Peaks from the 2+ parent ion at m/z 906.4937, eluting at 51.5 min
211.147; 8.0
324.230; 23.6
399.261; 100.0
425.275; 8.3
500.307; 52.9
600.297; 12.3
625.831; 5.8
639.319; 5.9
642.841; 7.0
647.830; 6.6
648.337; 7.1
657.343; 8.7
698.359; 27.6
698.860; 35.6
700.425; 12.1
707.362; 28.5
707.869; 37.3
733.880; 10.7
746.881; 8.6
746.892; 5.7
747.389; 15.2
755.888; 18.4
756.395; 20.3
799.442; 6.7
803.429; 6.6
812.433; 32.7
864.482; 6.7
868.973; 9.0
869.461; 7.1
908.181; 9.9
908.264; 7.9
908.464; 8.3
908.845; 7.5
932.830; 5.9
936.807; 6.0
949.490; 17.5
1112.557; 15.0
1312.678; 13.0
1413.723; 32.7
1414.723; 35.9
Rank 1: MSFISRNIYSLTPLLG
Posterior probability: 99%
Alternatives: none
Chemical formula: C83H134N20O23S | Calculated mass: 1810.9651 Da | Precursor mass error: +4.3 ppm | Matched intensity: 83% | Cleavages seen: 8 of 15 | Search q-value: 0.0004 | Protein's organism: Mus musculus | Precursor neutral mass: 1810.973 Da | Order taken from the database: M1-I8
Interpreted peaks: 324.230 int(PLL), 399.261 y4, 425.275 int(LTPL), 500.307 y5, 600.297 b10^2, 647.830 b11-18^2, 648.337 b11-18^2 iso1, 698.359 b12-18^2, 698.860 b12-18^2 iso1, 700.425 y7, 707.362 b12^2, 707.869 b12^2 iso1, 746.881 b13-18^2, 747.389 b13-18^2 iso1, 755.888 b13^2, 756.395 b13^2 iso1, 803.429 b14-18^2, 812.433 b14^2, 868.973 b15^2, 949.490 b8, 1112.557 b9, 1312.678 b11, 1413.723 b12, 1414.723 b12 iso1

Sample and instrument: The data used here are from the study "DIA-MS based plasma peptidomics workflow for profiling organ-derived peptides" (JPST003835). This sample is of Mus musculus origin. Sample conditions: material: liver; extract: endogenous peptide extract. Digestion enzyme: none used. These spectra were measured on timsTOF HT.